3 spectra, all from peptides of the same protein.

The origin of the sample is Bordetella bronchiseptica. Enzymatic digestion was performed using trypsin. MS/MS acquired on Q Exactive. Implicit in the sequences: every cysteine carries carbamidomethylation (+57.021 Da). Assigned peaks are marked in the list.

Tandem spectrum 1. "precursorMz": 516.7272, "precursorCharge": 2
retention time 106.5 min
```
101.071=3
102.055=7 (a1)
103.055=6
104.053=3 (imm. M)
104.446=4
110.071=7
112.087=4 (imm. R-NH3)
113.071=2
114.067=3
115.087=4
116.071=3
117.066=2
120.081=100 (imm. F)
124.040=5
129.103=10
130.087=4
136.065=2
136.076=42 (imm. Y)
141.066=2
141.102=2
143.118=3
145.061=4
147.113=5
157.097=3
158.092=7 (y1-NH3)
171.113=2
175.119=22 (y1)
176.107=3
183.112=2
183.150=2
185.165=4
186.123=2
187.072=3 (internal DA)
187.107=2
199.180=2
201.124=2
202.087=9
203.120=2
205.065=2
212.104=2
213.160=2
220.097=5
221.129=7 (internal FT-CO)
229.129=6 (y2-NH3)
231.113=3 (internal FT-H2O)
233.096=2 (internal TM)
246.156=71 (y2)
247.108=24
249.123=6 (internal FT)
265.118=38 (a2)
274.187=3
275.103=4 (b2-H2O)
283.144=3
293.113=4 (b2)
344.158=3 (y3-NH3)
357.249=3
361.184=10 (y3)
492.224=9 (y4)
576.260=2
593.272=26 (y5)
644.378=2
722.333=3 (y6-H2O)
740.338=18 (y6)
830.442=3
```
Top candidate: EYFTMDAR
Certainty: 99%

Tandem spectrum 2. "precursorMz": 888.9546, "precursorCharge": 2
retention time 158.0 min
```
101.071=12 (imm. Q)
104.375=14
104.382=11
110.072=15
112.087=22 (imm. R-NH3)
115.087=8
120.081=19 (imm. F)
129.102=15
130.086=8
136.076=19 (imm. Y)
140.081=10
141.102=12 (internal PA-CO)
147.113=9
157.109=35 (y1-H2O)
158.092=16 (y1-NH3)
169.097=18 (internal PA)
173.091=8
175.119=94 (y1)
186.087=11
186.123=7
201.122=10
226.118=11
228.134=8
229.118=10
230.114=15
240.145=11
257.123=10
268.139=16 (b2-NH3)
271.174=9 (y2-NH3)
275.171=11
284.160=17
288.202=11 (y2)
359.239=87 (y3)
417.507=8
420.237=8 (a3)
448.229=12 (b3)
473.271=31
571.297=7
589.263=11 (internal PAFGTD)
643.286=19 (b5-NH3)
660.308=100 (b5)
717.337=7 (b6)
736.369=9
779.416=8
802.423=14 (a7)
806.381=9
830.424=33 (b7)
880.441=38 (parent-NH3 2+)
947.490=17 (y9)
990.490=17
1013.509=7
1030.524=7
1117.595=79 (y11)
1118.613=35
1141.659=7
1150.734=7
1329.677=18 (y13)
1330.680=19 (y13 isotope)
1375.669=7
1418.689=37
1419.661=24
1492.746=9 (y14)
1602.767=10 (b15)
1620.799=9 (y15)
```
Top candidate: RQYPDGIPAFGTDALR
Certainty: 99%

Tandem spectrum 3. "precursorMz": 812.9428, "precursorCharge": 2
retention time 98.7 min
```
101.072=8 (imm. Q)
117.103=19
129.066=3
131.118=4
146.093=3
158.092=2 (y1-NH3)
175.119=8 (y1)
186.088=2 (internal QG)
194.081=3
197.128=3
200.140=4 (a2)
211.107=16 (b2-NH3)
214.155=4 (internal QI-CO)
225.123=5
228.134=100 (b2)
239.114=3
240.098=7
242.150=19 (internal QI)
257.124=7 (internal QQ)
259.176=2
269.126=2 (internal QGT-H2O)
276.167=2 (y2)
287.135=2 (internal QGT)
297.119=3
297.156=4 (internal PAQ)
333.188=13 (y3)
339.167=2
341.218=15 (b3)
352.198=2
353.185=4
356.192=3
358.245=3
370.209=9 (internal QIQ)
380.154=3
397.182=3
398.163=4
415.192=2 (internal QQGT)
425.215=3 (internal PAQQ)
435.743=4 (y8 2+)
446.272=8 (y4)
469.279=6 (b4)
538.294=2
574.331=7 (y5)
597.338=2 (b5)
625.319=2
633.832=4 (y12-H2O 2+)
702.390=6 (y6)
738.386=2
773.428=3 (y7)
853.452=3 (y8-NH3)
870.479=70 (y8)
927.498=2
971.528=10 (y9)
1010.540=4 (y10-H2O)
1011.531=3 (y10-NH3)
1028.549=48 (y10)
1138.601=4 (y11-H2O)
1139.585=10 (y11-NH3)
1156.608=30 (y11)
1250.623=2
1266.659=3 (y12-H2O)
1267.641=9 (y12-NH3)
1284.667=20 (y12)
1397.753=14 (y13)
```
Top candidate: VQIQQGTPAQQLGTR
Certainty: 99%

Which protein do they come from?
Valine--tRNA ligase (valS, Q7WHM6).

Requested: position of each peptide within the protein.
EYFTMDAR (159-166), RQYPDGIPAFGTDALR (615-630), VQIQQGTPAQQLGTR (735-749).

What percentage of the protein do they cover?
The coverage comes to 39 of 960 residues, or 4%.